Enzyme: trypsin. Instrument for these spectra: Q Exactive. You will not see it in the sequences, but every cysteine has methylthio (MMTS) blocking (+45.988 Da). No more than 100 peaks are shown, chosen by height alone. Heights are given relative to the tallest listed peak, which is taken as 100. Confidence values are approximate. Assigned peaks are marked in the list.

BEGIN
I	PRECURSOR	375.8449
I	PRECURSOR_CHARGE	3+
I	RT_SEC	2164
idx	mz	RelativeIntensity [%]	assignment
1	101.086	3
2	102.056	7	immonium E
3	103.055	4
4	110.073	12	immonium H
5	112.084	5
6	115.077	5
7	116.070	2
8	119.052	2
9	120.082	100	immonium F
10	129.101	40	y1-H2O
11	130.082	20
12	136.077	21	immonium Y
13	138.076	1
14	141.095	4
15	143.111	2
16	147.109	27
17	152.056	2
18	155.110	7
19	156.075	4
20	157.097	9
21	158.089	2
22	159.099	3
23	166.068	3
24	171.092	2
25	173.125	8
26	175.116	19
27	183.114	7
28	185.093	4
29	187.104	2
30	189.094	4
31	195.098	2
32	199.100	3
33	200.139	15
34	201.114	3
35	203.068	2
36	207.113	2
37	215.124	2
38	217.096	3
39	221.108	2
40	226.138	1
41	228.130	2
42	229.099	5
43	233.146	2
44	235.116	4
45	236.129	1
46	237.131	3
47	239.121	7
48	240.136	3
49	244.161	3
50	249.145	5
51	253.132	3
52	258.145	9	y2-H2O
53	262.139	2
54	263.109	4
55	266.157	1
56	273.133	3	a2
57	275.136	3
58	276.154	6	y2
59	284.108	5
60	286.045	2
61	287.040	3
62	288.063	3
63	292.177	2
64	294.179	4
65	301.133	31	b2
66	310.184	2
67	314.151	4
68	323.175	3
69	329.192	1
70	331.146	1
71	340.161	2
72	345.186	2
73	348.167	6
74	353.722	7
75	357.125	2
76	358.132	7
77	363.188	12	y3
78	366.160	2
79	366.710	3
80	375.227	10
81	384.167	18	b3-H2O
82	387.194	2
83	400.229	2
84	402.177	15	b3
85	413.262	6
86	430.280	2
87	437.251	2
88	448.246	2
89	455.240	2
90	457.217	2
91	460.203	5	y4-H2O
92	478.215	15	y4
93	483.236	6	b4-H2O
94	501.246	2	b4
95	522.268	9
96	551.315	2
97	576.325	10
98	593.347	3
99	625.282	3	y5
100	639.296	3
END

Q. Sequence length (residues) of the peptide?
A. Its length is 9 residues.

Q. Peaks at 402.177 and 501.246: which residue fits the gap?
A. The distance between the peaks is 99.069, which fits the residue mass of valine (V), 99.068.

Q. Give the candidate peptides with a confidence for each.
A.
1. YHTVFDSEK, 99%

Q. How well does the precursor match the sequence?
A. m/z (calc) = 375.8452; error = -0.9 ppm.

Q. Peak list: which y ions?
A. y2, y3, y4 and y5.